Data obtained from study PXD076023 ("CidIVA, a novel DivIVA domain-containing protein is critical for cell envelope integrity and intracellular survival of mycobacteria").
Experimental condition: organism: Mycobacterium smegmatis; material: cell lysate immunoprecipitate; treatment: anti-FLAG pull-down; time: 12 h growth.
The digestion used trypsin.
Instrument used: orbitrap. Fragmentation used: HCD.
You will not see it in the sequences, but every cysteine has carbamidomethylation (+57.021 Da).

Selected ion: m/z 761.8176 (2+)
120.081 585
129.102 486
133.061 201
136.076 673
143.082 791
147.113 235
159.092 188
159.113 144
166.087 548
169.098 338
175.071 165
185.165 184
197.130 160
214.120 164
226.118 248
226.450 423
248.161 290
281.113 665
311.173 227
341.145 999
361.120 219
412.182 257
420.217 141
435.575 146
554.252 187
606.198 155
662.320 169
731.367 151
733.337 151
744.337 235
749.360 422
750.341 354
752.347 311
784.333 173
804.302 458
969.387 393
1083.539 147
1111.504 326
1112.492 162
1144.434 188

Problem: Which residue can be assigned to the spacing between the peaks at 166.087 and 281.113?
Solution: The difference is 115.026, which corresponds to aspartate (D), residue mass 115.027.

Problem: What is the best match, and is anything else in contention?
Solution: AAAPAGDPTGGMGGMDF
Estimated confidence: 0.99

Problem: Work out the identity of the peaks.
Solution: internal PAGD (341.145); b(2) (143.082); y(2) (281.113); imm F (120.081); y(1) (166.087); y(10) (969.387); b(14) (1111.504); b(9) (752.347); internal PAG (226.118); b(4) (311.173); internal GGMD (361.120); b(7) (554.252); b(3) (214.120)